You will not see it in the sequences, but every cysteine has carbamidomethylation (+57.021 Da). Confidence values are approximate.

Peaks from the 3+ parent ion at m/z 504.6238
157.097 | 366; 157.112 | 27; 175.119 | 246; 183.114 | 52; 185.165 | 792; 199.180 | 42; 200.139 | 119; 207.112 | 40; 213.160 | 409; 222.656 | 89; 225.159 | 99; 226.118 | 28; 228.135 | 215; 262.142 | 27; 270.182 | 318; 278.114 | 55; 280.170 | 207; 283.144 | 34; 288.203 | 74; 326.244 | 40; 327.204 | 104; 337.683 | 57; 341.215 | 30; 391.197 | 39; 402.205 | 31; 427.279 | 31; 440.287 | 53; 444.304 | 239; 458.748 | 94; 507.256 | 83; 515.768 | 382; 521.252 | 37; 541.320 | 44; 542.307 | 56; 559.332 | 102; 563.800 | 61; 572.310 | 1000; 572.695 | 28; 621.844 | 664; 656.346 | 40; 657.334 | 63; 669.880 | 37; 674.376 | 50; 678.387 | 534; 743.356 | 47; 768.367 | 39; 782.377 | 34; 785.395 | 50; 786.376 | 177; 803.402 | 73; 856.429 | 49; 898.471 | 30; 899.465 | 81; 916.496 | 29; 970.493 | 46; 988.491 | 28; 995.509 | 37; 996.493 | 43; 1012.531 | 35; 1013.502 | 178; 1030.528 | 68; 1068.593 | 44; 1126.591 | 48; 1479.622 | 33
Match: GVLVINIEDDRIR - confident
Mods: none; Precursor error: +1.9 ppm; Cleavages seen: 11 of 12; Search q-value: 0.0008
Fragment annotation:
157.097,b2
175.119,y1
185.165,internal VL-CO
200.139,internal IN-CO
213.160,internal VL
222.656,y3^2+
228.135,internal IN
270.182,b3
280.170,y4^2+
288.203,y2
326.244,internal LVI
327.204,internal VIN
337.683,y5^2+
402.205,y6^2+
427.279,y3-NH3
440.287,internal LVIN
444.304,y3
458.748,y7^2+
507.256,y8-NH3^2+
515.768,y8^2+
541.320,y4-H2O
542.307,y4-NH3
559.332,y4
563.800,y9-NH3^2+
572.310,y9^2+
621.844,y10^2+
656.346,y5-H2O
657.334,y5-NH3
669.880,y11-NH3^2+
678.387,y11^2+
785.395,y6-H2O
786.376,y6-NH3
803.402,y6
898.471,y7-H2O
899.465,y7-NH3
1013.502,y8-NH3
1030.528,y8
1126.591,y9-NH3

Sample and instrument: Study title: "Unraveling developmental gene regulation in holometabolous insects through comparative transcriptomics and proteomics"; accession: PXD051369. Material from Bombyx mori was analysed. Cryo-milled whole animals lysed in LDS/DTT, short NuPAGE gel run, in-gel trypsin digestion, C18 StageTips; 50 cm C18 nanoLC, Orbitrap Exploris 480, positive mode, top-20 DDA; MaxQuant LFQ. Protein digestion was performed with trypsin. The fragmentation method was HCD, and the measurements were made on Orbitrap Exploris 480.